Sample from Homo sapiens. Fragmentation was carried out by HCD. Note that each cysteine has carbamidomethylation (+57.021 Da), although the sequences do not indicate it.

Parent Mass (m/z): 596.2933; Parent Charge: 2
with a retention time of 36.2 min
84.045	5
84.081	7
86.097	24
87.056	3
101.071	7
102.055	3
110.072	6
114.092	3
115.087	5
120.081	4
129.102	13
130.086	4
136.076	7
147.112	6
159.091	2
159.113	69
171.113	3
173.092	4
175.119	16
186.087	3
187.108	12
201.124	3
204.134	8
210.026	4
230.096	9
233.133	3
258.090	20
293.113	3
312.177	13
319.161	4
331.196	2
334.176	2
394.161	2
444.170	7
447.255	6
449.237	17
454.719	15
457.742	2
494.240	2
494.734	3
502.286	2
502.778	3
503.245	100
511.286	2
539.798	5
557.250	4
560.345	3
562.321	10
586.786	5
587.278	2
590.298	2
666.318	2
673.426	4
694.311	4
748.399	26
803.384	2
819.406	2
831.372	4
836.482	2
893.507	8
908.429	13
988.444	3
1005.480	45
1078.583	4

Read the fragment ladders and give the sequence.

Neutral precursor mass: 1190.572 Da, from m/z 596.2933 at charge 2+.

y ladder, starting at 19.018 for water plus a proton, read from the C-terminus:
y1 175.119: +156.101 = R
y2 312.177: +137.058 = H
y3 449.237: +137.060 = H
y4 562.321: +113.084 = L/I
y5 748.399: +186.078 = W
y6 908.429: +160.030 = C(+57.02)
y7 1005.480: +97.051 = P
Gap between the last y ion and the whole peptide (MH+): 186.10 = a gap consistent with S + V

Partial sequence: [gap 186.10]PCWLHHR. L is written for L/I.

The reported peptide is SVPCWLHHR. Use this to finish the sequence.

- SV: calculated 186.100, observed 186.10
Calculated mass 1190.577 Da; observed 1190.572 Da.

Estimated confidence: 99%
What each peak is:
imm(L/I)	86.097
imm(H)	110.072
imm(W)	159.091
a2+	159.113
y1+	175.119
b2+	187.108
int. PC-CO	230.096
int. PC	258.090
y2+	312.177
int. PCW	444.170
y3+	449.237
y6++	454.719
y7-NH3++	494.734
y7++	503.245
int. PCWL	557.250
y4+	562.321
int. PCWLH	694.311
y5+	748.399
int. PCWLHH	831.372
y6+	908.429
y7+	1005.480